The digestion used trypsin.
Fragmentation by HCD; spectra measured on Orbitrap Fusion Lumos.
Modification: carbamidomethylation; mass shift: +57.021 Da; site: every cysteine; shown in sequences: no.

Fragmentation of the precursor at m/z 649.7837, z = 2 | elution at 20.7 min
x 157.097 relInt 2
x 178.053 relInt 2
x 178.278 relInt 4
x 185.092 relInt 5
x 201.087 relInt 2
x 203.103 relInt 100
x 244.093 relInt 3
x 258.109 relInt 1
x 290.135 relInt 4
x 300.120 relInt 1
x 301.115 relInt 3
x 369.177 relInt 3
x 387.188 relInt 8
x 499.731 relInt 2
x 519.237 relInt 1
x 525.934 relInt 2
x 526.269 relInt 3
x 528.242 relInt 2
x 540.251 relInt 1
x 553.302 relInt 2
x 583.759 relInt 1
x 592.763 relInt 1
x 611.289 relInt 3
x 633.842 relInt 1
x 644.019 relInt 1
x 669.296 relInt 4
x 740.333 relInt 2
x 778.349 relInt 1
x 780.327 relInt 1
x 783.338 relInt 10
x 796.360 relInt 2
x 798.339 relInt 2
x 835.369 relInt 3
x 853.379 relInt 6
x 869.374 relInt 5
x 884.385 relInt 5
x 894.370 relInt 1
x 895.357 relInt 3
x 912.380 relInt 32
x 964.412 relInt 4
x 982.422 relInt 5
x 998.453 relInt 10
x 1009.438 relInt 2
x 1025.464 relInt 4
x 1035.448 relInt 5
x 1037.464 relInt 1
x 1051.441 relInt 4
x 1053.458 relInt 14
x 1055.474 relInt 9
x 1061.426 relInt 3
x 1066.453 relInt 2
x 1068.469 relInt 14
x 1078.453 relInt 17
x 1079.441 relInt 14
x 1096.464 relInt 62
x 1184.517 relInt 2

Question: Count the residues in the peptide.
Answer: Number of residues: 13.

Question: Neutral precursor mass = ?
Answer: Subtract 1.00728 from the m/z and multiply the result by 2: 1297.553 Da.

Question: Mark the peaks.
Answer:
203.103  y(2) +PS
290.135  y(3) +S
387.188  y(4) +P
998.453  y(10)
499.731  y(10)++
1055.474  y(11) +G
528.242  y(11)++
1184.517  y(12) +E
592.763  y(12)++
244.093  b(2) +[Carbamyl]-AE
301.115  b(3) +G
611.289  b(6) +PGR
783.338  b(8) +GD
912.380  b(9) +E
1009.438  b(10) +P
1096.464  b(11) +S
185.092  y(2)-H2O
369.177  y(4)-H2O
1037.464  y(11)-H2O
519.237  y(11)-H2O++
583.759  y(12)-H2O++
894.370  b(9)-H2O
895.357  b(9)-NH3
1078.453  b(11)-H2O
1079.441  b(11)-NH3
884.385  a(9)
1068.469  a(11)

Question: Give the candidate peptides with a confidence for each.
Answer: [Carbamyl]-AEGPGRGDEPSPS
Reliability: 85%
Not ruled out: something unlisted (confidence 15%)

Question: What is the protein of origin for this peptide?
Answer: ATPase family AAA domain-containing protein 3A (ATAD3A, Q9NVI7, Homo sapiens), residues 574 to 586.

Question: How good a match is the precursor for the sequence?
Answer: theoretical_mz=649.7840; error=-0.5 ppm.

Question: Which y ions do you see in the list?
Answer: y2, y3, y4, y10, y11 and y12.

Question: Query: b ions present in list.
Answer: b2, b3, b6, b8, b9, b10 and b11.